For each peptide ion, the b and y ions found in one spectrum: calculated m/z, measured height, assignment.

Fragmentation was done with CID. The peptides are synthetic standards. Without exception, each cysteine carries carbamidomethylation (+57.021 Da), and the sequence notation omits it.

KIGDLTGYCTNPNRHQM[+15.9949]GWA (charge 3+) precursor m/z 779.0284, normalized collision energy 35
414.235 ... 9 b(4) | 480.191 ... 5 y(4) | 527.319 ... 3 b(5) | 556.756 ... 9 y(9) 2+ | 608.250 ... 6 y(5) |
613.778 ... 5 y(10) 2+ | 628.366 ... 5 b(6) | 660.816 ... 5 b(12) 2+ | 664.302 ... 3 y(11) 2+ | 685.388 ... 5 b(7) |
717.838 ... 6 b(13) 2+ | 744.317 ... 15 y(12) 2+ | 745.309 ... 8 y(6) | 795.888 ... 9 b(14) 2+ | 825.849 ... 3 y(13) 2+ |
848.451 ... 5 b(8) | 854.359 ... 15 y(14) 2+ | 864.418 ... 30 b(15) 2+ | 901.410 ... 3 y(7) | 904.883 ... 23 y(15) 2+ |
928.447 ... 29 b(16) 2+ | 961.425 ... 45 y(16) 2+ | 1001.965 ... 8 b(17) 2+ | 1008.482 ... 5 b(9) | 1015.453 ... 26 y(8) |
1018.939 ... 5 y(17) 2+ | 1030.475 ... 14 b(18) 2+ | 1047.449 ... 100 y(18) 2+ | 1103.991 ... 79 y(19) 2+ | 1109.530 ... 8 b(10) |
1112.505 ... 11 y(9) | 1223.573 ... 8 b(11) | 1226.548 ... 2 y(10)

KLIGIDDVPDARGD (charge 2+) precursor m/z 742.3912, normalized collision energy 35
242.186 ... 2 b(2) | 347.167 ... 1 y(3) | 355.270 ... 8 b(3) | 412.292 ... 5 b(4) | 418.204 ... 100 y(4) |
480.207 ... 1 y(9) 2+ | 525.376 ... 22 b(5) | 533.231 ... 4 y(5) | 533.793 ... 2 b(10) 2+ | 621.802 ... 4 y(12) 2+ |
630.284 ... 71 y(6) | 640.403 ... 22 b(6) | 647.362 ... 14 b(12) 2+ | 675.872 ... 8 b(13) 2+ | 678.344 ... 6 y(13) 2+ |
729.353 ... 52 y(7) | 755.430 ... 32 b(7) | 844.380 ... 36 y(8) | 854.498 ... 43 b(8) | 959.406 ... 58 y(9) |
1066.578 ... 82 b(10) | 1072.491 ... 11 y(10) | 1129.512 ... 52 y(11) | 1137.615 ... 2 b(11) | 1242.596 ... 36 y(12) |
1355.680 ... 13 y(13)

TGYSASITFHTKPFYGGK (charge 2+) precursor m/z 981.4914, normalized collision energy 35
409.172 ... 1 b(4) | 424.219 ... 14 y(4) | 480.209 ... 2 b(5) | 567.241 ... 3 b(6) | 571.287 ... 5 y(5) |
591.309 ... 2 y(10) 2+ | 641.833 ... 3 y(11) 2+ | 668.340 ... 100 y(6) | 680.325 ... 4 b(7) | 696.351 ... 2 b(13) 2+ |
741.891 ... 13 y(13) 2+ | 769.886 ... 4 b(14) 2+ | 777.409 ... 14 y(14) 2+ | 781.373 ... 4 b(8) | 796.435 ... 26 y(7) |
820.925 ... 19 y(15) 2+ | 851.417 ... 4 b(15) 2+ | 879.928 ... 2 b(16) 2+ | 897.483 ... 40 y(8) | 902.457 ... 12 y(16) 2+ |
908.439 ... 15 b(17) 2+ | 928.441 ... 3 b(9) | 930.968 ... 5 y(17) 2+ | 1034.542 ... 59 y(9) | 1065.500 ... 32 b(10) |
1166.548 ... 30 b(11) | 1181.610 ... 49 y(10) | 1282.658 ... 85 y(11) | 1294.643 ... 83 b(12) | 1391.695 ... 3 b(13) |
1395.742 ... 19 y(12) | 1482.774 ... 24 y(13) | 1538.764 ... 12 b(14) | 1553.811 ... 5 y(14) | 1640.843 ... 2 y(15) |
1701.827 ... 20 b(15)

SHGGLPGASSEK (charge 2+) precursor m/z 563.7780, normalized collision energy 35
225.098 ... 35 b(2) | 282.120 ... 6 b(3) | 339.141 ... 4 b(4) | 450.219 ... 5 y(4) | 452.225 ... 37 b(5) |
490.725 ... 2 b(11) 2+ | 520.262 ... 15 y(11) 2+ | 521.257 ... 11 y(5) | 549.278 ... 6 b(6) | 578.278 ... 2 y(6) |
675.331 ... 64 y(7) | 677.337 ... 5 b(8) | 764.369 ... 3 b(9) | 788.415 ... 5 y(8) | 845.436 ... 15 y(9) |
851.401 ... 1 b(10) | 902.458 ... 100 y(10) | 980.443 ... 6 b(11)

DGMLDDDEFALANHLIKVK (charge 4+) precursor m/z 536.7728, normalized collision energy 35
173.056 ... 2 b(2) | 200.820 ... 2 y(5) 3+ | 304.096 ... 9 b(3) | 345.894 ... 3 y(9) 3+ | 369.255 ... 4 y(6) 2+ |
374.276 ... 1 y(3) | 417.180 ... 4 b(4) | 418.596 ... 10 y(11) 3+ | 426.277 ... 4 y(7) 2+ | 461.795 ... 16 y(8) 2+ |
487.360 ... 8 y(4) | 499.952 ... 4 y(13) 3+ | 518.337 ... 21 y(9) 2+ | 553.856 ... 16 y(10) 2+ | 576.637 ... 41 y(15) 3+ |
600.444 ... 2 y(5) | 614.332 ... 100 y(16) 3+ | 627.390 ... 17 y(11) 2+ | 647.234 ... 3 b(6) | 658.012 ... 9 y(17) 3+ |
666.659 ... 14 b(18) 3+ | 677.019 ... 3 y(18) 3+ | 691.911 ... 7 y(12) 2+ | 749.425 ... 4 y(13) 2+ | 762.261 ... 3 b(7) |
806.938 ... 5 y(14) 2+ | 829.362 ... 1 b(15) 2+ | 851.546 ... 2 y(7) | 864.452 ... 4 y(15) 2+ | 891.304 ... 6 b(8) |
1038.372 ... 2 b(9) | 1109.409 ... 2 b(10)

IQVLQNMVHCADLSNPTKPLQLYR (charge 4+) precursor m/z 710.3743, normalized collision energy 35
242.150 ... 8 b(2) | 341.218 ... 4 b(3) | 558.332 ... 3 y(9) 2+ | 638.328 ... 3 y(16) 3+ | 658.870 ... 2 y(11) 2+ |
671.351 ... 2 y(17) 3+ | 692.409 ... 2 y(5) | 696.404 ... 1 b(6) | 715.412 ... 2 y(12) 2+ | 753.045 ... 5 y(19) 3+ |
754.057 ... 3 b(20) 3+ | 789.462 ... 4 y(6) | 795.732 ... 10 y(20) 3+ | 796.744 ... 3 b(21) 3+ | 805.395 ... 2 b(14) 2+ |
827.444 ... 1 b(7) | 833.426 ... 34 y(21) 3+ | 834.438 ... 24 b(22) 3+ | 866.449 ... 100 y(22) 3+ | 888.459 ... 1 y(15) 2+ |
888.793 ... 2 b(23) 3+ | 909.135 ... 9 y(23) 3+ | 956.989 ... 2 y(16) 2+ | 961.467 ... 1 b(17) 2+

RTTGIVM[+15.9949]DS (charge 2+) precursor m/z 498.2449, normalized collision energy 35
221.077 ... 19 y(2) | 258.156 ... 5 b(2) | 359.204 ... 5 b(3) | 368.112 ... 48 y(3) | 388.210 ... 29 b(7) 2+ |
416.225 ... 10 b(4) | 445.724 ... 57 b(8) 2+ | 467.181 ... 81 y(4) | 529.309 ... 100 b(5) | 580.265 ... 19 y(5) |
628.378 ... 90 b(6) | 637.286 ... 19 y(6) | 738.334 ... 5 y(7) | 775.413 ... 52 b(7)

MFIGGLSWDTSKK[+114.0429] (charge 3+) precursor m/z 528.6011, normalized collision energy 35
261.156 ... 1 y(1) | 279.116 ... 14 b(2) | 289.169 ... 2 y(4) 2+ | 346.682 ... 2 y(5) 2+ | 389.251 ... 4 y(2) |
392.200 ... 6 b(3) | 439.722 ... 5 y(6) 2+ | 449.222 ... 2 b(4) | 476.283 ... 7 y(3) | 483.238 ... 10 y(7) 2+ |
506.243 ... 3 b(5) | 539.780 ... 1 y(8) 2+ | 568.291 ... 5 y(9) 2+ | 577.330 ... 8 y(4) | 596.801 ... 35 y(10) 2+ |
619.327 ... 6 b(6) | 653.344 ... 100 y(11) 2+ | 662.324 ... 3 b(12) 2+ | 692.357 ... 14 y(5) | 706.359 ... 5 b(7) |
726.878 ... 48 y(12) 2+ | 878.437 ... 2 y(6) | 892.439 ... 1 b(8)

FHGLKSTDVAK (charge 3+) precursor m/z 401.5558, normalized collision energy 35
143.071 ... 6 b(2) 2+ | 147.113 ... 13 y(1) | 171.582 ... 6 b(3) 2+ | 218.150 ... 4 y(2) | 228.124 ... 4 b(4) 2+ |
285.135 ... 49 b(2) | 292.171 ... 11 b(5) 2+ | 310.666 ... 6 y(6) 2+ | 317.218 ... 23 y(3) | 335.687 ... 9 b(6) 2+ |
342.156 ... 9 b(3) | 374.714 ... 15 y(7) 2+ | 386.211 ... 9 b(7) 2+ | 431.256 ... 4 y(8) 2+ | 432.245 ... 15 y(4) |
443.725 ... 28 b(8) 2+ | 455.240 ... 19 b(4) | 459.766 ... 100 y(9) 2+ | 493.259 ... 13 b(9) 2+ | 528.296 ... 68 y(10) 2+ |
533.293 ... 13 y(5) | 583.335 ... 13 b(5) | 620.325 ... 21 y(6) | 748.420 ... 4 y(7)

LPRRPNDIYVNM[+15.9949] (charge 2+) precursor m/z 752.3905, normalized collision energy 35
280.096 ... 46 y(2) | 379.165 ... 31 y(3) | 425.238 ... 77 b(7) 2+ | 481.780 ... 15 b(8) 2+ | 523.346 ... 8 b(4) |
542.228 ... 100 y(4) | 563.312 ... 15 b(9) 2+ | 612.846 ... 23 b(10) 2+ | 647.322 ... 15 y(10) 2+ | 655.312 ... 46 y(5) |
669.867 ... 69 b(11) 2+ | 734.442 ... 62 b(6) | 849.469 ... 77 b(7)